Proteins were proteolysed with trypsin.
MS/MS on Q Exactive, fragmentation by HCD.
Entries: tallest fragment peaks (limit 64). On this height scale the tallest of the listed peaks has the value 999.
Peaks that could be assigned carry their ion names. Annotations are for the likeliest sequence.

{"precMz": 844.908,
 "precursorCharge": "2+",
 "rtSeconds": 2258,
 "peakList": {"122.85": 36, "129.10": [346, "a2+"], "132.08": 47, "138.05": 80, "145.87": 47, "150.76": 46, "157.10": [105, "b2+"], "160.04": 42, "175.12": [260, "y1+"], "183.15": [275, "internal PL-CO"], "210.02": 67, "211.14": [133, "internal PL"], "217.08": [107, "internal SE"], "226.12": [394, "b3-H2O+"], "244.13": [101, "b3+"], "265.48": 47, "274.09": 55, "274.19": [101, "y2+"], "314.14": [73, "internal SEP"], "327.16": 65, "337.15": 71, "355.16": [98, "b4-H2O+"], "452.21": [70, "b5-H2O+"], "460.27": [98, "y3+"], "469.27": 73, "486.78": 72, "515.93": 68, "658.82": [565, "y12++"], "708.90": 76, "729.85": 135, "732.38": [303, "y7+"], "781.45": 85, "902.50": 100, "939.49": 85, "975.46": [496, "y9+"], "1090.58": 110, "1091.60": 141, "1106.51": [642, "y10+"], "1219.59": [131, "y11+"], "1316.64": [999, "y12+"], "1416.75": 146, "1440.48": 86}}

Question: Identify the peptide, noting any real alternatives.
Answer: GVSEPLMENGSGAWVR (confidence 99%)

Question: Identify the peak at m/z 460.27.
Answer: m/z: 460.27 | Ion: y3+ | Description: the last 3 residues (WVR), charge 1+

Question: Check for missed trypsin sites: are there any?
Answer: None were missed.